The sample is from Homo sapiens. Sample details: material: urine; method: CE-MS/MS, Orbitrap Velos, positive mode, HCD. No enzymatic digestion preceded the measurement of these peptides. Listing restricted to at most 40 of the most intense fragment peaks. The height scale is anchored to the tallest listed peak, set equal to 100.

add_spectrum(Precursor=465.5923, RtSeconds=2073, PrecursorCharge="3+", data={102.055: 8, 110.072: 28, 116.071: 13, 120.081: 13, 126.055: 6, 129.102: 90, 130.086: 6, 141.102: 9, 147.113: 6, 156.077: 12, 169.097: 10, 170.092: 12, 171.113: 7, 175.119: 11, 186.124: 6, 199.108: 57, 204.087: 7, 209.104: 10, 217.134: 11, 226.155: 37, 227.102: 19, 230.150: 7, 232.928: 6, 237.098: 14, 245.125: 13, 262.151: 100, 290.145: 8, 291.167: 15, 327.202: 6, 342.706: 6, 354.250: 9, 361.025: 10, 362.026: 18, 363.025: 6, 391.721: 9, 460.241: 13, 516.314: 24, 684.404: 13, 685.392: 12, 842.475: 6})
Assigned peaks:
- 102.055: imm(E)
- 199.108: a2
- 227.102: b2
- 291.167: y3
- 327.202: int(PTK)
- 342.706: y7^2
- 354.250: int(PKK)
- 516.314: y5
- 684.404: y7
- 842.475: y9
Likeliest peptide: PEPTKSAPAPKKGS
Conf.: 90%
Mods: none
Calculated mass: 1393.7565 Da
Mass error: -1.0 ppm
Explained intensity: 24%
Protein match: Histone H2B type 1-D (H2BC5, P58876)
Observed mass: 1393.755 Da